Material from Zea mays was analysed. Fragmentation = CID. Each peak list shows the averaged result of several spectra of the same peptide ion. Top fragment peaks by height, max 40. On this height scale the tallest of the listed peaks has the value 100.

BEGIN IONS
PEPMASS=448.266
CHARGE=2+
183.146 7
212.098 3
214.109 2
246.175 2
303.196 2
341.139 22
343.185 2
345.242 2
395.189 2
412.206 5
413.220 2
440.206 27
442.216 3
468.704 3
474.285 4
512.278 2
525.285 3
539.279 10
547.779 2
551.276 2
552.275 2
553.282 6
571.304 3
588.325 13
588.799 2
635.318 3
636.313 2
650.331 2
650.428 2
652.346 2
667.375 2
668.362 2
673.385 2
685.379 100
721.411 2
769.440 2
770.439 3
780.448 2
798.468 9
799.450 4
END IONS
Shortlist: {"PLPNEVVK": 0.99}
Chemical formula: C41H70N10O12; Monoisotopic mass: 894.5175 Da; Bond coverage: 6 of 7
Fragment matches:
a(2)	183.146
int. PN	212.098
y(2)	246.175
int. PNE	341.139
y(6)++	343.185
y(3)	345.242
int. PNEV	440.206
int. NEVV	442.216
y(4)	474.285
int. PNEVV	539.279
b(5)	551.276
y(5)-NH3	571.304
y(5)	588.325
b(6)	650.331
y(6)-H2O	667.375
y(6)-NH3	668.362
y(6)	685.379
y(7)-H2O	780.448
y(7)	798.468